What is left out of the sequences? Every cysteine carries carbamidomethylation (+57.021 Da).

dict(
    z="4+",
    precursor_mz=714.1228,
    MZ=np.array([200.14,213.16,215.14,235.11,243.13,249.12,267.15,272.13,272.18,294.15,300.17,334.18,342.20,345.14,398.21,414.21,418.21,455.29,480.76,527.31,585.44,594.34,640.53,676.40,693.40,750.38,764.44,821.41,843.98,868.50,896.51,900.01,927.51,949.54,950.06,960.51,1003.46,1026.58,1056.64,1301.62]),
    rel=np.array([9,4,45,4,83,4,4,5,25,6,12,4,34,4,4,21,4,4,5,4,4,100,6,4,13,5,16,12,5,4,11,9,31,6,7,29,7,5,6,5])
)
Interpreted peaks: 398.21 [y(3)] | 594.34 [y(5)] | 693.40 [y(6)] | 764.44 [y(7)] | 927.51 [y(8)] | 1026.58 [y(9)] | 300.17 [b(2)] | 414.21 [b(3)] | 272.18 [a(2)] | 345.14 [int. SQE]
Proposed sequence: IWNIEGIDRVTWSQEVYAVPVHNK (90%)
Share of listed intensity explained: 41%
Backbone bonds with an ion: 8 of 23
Organism: Nitrososphaera viennensis
Order not shown by the fragments: I1-W2, I4-E15, P20-V21, H22-K24

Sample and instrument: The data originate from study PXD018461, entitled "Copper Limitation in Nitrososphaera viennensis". Organism: Nitrososphaera viennensis EN76. The study examines how the soil ammonia-oxidizing archaeon Nitrososphaera viennensis responds to copper limitation induced by the chelator TETA. Transcriptomics compared copper-limited and copper-replete cultures. Proteomics covered only two copper-limited cultures harvested on day 13, with no control proteomes. Conditions of this sample: strain: EN76; material: cells; treatment: copper limitation (TETA chelator); time: 13 days; extract: TRIzol protein extract. For digestion, trypsin was used. Spectra were acquired on Q Exactive Plus. Peaks come from MaxQuant's processed lists, in which most multiply charged fragments are given as 1+.